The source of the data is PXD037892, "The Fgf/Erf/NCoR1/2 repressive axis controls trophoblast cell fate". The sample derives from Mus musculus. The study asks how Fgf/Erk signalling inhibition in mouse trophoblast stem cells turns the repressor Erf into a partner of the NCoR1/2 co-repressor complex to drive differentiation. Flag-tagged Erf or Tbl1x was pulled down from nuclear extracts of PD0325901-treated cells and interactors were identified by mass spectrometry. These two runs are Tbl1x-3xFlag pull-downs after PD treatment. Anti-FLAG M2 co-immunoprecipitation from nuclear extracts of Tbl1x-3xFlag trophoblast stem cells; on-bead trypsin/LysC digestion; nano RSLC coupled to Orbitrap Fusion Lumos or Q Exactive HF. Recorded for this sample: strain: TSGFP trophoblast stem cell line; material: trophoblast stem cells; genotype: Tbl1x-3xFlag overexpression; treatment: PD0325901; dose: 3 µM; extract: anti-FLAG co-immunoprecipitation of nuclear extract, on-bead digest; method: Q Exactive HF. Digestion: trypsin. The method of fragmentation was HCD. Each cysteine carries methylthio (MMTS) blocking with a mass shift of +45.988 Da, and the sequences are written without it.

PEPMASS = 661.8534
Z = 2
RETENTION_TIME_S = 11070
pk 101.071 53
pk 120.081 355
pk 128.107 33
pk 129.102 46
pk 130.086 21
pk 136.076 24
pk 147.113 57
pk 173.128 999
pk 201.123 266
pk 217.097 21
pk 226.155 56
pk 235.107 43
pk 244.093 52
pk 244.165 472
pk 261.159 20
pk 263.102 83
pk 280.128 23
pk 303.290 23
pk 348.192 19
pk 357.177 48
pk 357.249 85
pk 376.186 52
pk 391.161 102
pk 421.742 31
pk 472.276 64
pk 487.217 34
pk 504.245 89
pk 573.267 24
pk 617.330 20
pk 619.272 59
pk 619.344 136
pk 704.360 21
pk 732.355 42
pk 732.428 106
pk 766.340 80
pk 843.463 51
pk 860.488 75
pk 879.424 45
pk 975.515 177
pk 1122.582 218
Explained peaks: 147.113: y1 +K, 244.165: y2 +P, 357.249: y3 +I, 472.276: y4 +D, 619.344: y5 +F, 732.428: y6 +L, 860.488: y7 +Q, 975.515: y8 +D, 1122.582: y9 +F, 201.123: b2 +SI, 348.192: b3 +F, 704.360: b6 +DQL, 129.102: y1-H2O, 130.086: y1-NH3, 226.155: y2-H2O, 843.463: y7-NH3, 421.742: y7-H2O^2, 573.267: b5-H2O, 173.128: a2, 235.107: internal FD-CO, 244.093: internal DQ, 261.159: internal IF, 263.102: internal FD, 357.177: internal DQL, 376.186: internal IFD, 391.161: internal FDQ, 504.245: internal IFDQ, 101.071: immonium Q, 120.081: immonium F
Suggested sequence: SIFDQLFDIPK [99%]
Molecular formula: C63H95N13O18; Bond coverage: 9 of 10; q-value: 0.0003; Protein match: Splicing factor 3A subunit 3 (Sf3a3, Q9D554); Position in protein: 165-175; Taxon: Mus musculus; Measured neutral mass: 1321.692 Da; Specificity: one end was not made by the enzyme; Residues the ladder does not order: S1-I2